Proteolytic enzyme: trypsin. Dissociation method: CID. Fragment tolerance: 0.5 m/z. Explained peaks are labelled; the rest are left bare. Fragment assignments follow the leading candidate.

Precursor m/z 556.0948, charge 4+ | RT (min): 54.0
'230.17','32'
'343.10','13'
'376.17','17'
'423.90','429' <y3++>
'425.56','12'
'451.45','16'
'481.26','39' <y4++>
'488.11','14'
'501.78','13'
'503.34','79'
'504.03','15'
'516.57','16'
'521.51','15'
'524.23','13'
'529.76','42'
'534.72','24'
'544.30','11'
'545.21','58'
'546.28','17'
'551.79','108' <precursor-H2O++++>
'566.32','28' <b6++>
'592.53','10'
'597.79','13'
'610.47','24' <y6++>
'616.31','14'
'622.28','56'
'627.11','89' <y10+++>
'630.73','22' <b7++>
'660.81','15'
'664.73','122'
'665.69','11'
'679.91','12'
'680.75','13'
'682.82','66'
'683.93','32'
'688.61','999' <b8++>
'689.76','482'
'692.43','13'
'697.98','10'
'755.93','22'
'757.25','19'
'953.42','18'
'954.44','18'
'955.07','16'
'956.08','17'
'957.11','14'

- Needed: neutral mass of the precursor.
  In daltons, 2220.350, from (m/z − 1.00728) × 4.

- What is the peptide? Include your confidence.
  (tmt)-LSNK(tmt)TEEDIK(tmt)K(tmt) 0.99

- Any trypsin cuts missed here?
  Missed cleavage count: 2; located after K4 and K10.